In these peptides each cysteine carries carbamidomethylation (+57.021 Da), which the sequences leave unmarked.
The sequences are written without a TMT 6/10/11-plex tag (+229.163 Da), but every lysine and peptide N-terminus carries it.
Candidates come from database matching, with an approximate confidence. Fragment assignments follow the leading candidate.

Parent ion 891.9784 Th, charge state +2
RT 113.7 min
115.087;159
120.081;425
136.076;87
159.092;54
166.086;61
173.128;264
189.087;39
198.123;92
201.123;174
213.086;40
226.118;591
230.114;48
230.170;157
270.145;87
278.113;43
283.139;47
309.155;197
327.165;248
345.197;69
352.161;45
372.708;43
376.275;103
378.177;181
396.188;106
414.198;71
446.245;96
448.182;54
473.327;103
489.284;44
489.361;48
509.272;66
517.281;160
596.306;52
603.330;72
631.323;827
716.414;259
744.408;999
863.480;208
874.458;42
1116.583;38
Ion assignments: y1 +F 166.086, b1 +D 345.197, b2 +T 446.245, b3 +A 517.281, b4 +N 631.323, b5 +L 744.408, b8 +FPQ 1116.583, b6-NH3 874.458, a3 489.284, a4 603.330, a5 716.414, internal SL-CO 173.128, internal TS 189.087, internal PQ-CO 198.123, internal SL 201.123, internal PQ 226.118, internal QT 230.114, internal PQT-H2O 309.155, internal PQT 327.165, internal PQTS 414.198, imm. F 120.081, cleaved tag 230.170
Interpretation: DTANLFPQTSLSLF
Est. probability: 99%
Other contenders: nothing close
Formula: C79[13C]4H128N17[15N]O25 | Precursor mass error: +1.1 ppm | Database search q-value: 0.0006 | Protein: ferroxidase (CP, A0A3Q1NJB1) | Position in protein: 668-681

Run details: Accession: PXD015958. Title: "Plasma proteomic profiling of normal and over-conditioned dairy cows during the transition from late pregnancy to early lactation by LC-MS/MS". Derived from Bos taurus. The protease here was trypsin. The instrument used was Q Exactive Plus.